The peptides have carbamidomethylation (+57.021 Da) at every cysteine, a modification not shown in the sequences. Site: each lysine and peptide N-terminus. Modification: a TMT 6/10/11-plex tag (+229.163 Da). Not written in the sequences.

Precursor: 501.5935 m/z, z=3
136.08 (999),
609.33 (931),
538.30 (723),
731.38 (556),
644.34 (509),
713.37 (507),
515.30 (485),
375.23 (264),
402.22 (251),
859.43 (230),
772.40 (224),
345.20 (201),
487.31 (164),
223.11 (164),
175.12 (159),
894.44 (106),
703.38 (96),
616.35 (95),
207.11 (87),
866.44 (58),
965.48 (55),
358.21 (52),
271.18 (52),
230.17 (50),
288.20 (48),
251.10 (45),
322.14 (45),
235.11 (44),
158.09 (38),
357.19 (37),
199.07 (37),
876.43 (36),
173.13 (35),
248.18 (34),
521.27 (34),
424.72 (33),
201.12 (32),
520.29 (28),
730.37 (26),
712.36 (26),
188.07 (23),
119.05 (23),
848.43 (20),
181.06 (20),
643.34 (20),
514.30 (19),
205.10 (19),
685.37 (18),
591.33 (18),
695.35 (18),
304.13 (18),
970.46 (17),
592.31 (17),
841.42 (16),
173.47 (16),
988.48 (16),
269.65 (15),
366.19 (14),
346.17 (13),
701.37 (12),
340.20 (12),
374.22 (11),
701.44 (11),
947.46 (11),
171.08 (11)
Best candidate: N[Deamidated]GLESYAYSLR [very strong]
Modified residues: deamidation on N1
Error: -1.9 ppm
Matched intensity: 94%
Cleavages seen: 10 of 10
From protein: Heat shock protein 70-like protein (CTHT_0007430, G0RYP6)
Residues: 539-549
Order not shown by the fragments: none
Identified fragments:
mz,ion
136.08,imm. Y
158.09,y1-NH3
173.13,int. SL-CO
175.12,y1
201.12,int. SL
207.11,int. YA-CO
223.11,int. SY-CO
230.17,cleaved tag
235.11,int. YA
251.10,int. SY
269.65,y4++
271.18,y2-NH3
288.20,y2
304.13,int. SYA-H2O
322.14,int. SYA
345.20,b1
358.21,y3-NH3
374.22,a2
375.23,y3
402.22,b2
487.31,a3
515.30,b3
520.29,y4-H2O
521.27,y4-NH3
538.30,y4
591.33,y5-H2O
592.31,y5-NH3
609.33,y5
616.35,a4
644.34,b4
703.38,a5
713.37,b5-H2O
731.38,b5
772.40,y6
841.42,y7-H2O
859.43,y7
866.44,a6
876.43,b6-H2O
894.44,b6
947.46,b7-H2O
965.48,b7
970.46,y8-H2O
988.48,y8

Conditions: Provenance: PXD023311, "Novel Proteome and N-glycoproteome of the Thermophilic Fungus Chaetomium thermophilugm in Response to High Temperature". Taxon: Thermochaetoides thermophila. Sample details: strain: CGMCC 3.17990; material: mycelium; medium: CCM medium; time: 3 days growth; temperature: 30, 50 and 55 °C mixed in one TMT set; fraction: 16. The proteins had been digested by trypsin. The instrument was Q Exactive Plus, and the fragmentation method was HCD.